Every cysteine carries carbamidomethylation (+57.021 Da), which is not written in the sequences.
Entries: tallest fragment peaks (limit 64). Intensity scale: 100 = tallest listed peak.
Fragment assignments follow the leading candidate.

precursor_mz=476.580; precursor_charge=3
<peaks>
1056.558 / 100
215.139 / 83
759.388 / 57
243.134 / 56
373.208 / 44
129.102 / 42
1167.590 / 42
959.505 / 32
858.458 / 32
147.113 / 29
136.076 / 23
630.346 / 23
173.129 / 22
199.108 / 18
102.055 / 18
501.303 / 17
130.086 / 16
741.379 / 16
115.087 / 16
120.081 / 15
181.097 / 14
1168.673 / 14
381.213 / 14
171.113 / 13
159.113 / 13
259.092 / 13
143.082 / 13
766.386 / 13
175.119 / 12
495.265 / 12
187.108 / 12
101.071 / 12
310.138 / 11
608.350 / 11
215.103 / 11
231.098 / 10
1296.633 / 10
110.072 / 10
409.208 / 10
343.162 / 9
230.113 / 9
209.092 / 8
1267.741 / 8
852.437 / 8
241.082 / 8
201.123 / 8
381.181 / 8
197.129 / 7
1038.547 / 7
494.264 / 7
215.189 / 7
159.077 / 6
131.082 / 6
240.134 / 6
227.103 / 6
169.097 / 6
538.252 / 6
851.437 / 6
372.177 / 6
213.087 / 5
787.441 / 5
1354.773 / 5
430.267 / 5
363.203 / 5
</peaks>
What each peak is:
102.055 → immonium E
129.102 → y1-18
130.086 → y1-17
147.113 → y1
171.113 → int PT-28
173.129 → int TV-28
181.097 → int PT-18
187.108 → y3^2+
199.108 → int PT
201.123 → int TV
209.092 → int EP-18
215.139 → a2
227.103 → int EP
231.098 → int EE-28
241.082 → int EE-18
243.134 → b2
259.092 → int EE
372.177 → b3
373.208 → y3
501.303 → y4
630.346 → y5
741.379 → y6-18
759.388 → y6
858.458 → y7
959.505 → y8
1038.547 → y9-18
1056.558 → y9
1167.590 → y10-18
1296.633 → y11-18
Match: LEEPTVEEKPEK (99%)
Chemical formula: C62H102N14O24 | Theoretical neutral mass: 1426.7191 Da | Intensity explained: 70% | Bond coverage: 9 of 11 | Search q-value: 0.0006 | Residues the ladder does not order: L1-E2, P10-E11

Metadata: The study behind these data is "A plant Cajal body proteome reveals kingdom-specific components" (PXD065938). Source organism: Nicotiana benthamiana. Sample conditions: material: leaf; extract: streptavidin-enriched biotinylated proteins; treatment: biotin labelling; method: Q Exactive HF, top7; pooled peak list. Digestion was done with trypsin. Multiply charged fragments may be listed at their singly charged m/z, since the data were charge-deconvoluted.